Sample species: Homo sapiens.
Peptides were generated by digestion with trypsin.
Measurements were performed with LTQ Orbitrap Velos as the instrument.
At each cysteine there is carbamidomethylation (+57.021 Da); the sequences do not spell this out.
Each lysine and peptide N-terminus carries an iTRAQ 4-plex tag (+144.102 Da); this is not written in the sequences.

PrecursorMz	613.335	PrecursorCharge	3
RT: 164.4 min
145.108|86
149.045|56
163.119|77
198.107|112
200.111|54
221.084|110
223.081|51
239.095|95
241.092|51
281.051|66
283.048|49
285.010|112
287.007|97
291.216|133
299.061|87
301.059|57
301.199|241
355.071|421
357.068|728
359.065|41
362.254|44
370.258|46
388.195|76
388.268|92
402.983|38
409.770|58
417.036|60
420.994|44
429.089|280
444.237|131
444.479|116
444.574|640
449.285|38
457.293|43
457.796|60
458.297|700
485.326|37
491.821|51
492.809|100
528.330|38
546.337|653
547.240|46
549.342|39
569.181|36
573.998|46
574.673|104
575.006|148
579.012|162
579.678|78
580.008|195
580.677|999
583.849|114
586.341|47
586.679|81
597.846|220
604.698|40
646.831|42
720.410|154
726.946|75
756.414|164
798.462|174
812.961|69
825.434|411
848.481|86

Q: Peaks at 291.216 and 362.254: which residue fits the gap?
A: The two peaks differ by 71.038; this matches alanine (A), residue mass 71.037.

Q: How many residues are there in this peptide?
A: 13 residues.

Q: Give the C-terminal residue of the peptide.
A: K (lysine).

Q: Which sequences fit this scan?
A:
#1 RPATADS(ph)PKPSAK	0.99

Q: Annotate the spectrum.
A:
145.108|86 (tag ion)
149.045|56 (unknown)
163.119|77 (unknown)
198.107|112 (unknown)
200.111|54 (unknown)
221.084|110 (unknown)
223.081|51 (unknown)
239.095|95 (unknown)
241.092|51 (unknown)
281.051|66 (unknown)
283.048|49 (unknown)
285.010|112 (unknown)
287.007|97 (unknown)
291.216|133 (y(1))
299.061|87 (unknown)
301.059|57 (unknown)
301.199|241 (unknown)
355.071|421 (unknown)
357.068|728 (unknown)
359.065|41 (unknown)
362.254|44 (y(2))
370.258|46 (internal PK)
388.195|76 (unknown)
388.268|92 (unknown)
402.983|38 (unknown)
409.770|58 (y(5)(2+))
417.036|60 (unknown)
420.994|44 (unknown)
429.089|280 (unknown)
444.237|131 (unknown)
444.479|116 (unknown)
444.574|640 (unknown)
449.285|38 (y(3))
457.293|43 (internal KPS)
457.796|60 (unknown)
458.297|700 (y(6)(2+))
485.326|37 (unknown)
491.821|51 (unknown)
492.809|100 (y(7)-H3PO4(2+))
528.330|38 (y(4)-H2O)
546.337|653 (y(4))
547.240|46 (unknown)
549.342|39 (unknown)
569.181|36 (unknown)
573.998|46 (unknown)
574.673|104 (unknown)
575.006|148 (unknown)
579.012|162 (unknown)
579.678|78 (unknown)
580.008|195 (unknown)
580.677|999 (p-H3PO4(3+))
583.849|114 (unknown)
586.341|47 (unknown)
586.679|81 (unknown)
597.846|220 (b(9)-H3PO4(2+))
604.698|40 (unknown)
646.831|42 (b(9)(2+))
720.410|154 (y(12)-H3PO4(2+))
726.946|75 (unknown)
756.414|164 (b(6))
798.462|174 (unknown)
812.961|69 (unknown)
825.434|411 (b(7)-H3PO4)
848.481|86 (unknown)

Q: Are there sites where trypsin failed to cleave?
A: It has none.

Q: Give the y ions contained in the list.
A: y1, y2, y3, y4, y5 and y6.